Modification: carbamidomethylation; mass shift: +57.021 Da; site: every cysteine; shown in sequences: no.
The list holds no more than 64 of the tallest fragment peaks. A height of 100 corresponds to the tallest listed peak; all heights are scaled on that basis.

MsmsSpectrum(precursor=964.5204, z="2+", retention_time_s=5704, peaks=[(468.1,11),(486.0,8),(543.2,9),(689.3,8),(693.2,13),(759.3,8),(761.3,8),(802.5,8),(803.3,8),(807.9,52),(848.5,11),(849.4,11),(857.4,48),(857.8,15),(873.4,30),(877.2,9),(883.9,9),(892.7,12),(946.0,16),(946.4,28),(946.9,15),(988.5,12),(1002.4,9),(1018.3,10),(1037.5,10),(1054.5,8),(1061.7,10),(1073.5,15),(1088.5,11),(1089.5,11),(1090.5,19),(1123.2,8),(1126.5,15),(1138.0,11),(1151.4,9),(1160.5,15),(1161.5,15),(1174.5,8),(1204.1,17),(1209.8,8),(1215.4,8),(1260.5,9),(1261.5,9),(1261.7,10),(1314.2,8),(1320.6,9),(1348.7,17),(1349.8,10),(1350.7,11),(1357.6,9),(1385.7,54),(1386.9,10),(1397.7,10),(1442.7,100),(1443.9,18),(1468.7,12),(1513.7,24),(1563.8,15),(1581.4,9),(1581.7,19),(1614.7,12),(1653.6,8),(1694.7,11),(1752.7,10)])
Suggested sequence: DVVTAGPNTTVAEAAAILSK, probability 0.99
Theoretical neutral mass: 1927.0262 Da
Mass error: +0.0 ppm
Matched intensity: 50%
Backbone bonds with an ion: 12 of 19
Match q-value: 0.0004
Assigned peaks: 802.5 -> y8 | 873.4 -> y9 | 1073.5 -> y11 | 1174.5 -> y12 | 1385.7 -> y14 | 693.2 -> y14^2 | 1442.7 -> y15 | 1513.7 -> y16 | 1614.7 -> y17 | 807.9 -> y17^2 | 857.4 -> y18^2 | 543.2 -> b6 | 1126.5 -> b12 | 1397.7 -> b15 | 1468.7 -> b16 | 1581.7 -> b17 | 468.1 -> b5-H2O | 1037.5 -> b11-H2O | 1563.8 -> b17-H2O | 1443.9 -> y15+i

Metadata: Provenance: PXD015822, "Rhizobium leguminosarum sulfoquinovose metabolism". The origin of the sample is Rhizobium cf. leguminosarum. The sample: material: whole cell lysate; treatment: sulfoquinovose. Protease for the digest: trypsin. Spectra from LTQ Orbitrap Elite, fragmentation method CID. The fragment scans are low resolution (about ±0.5 m/z).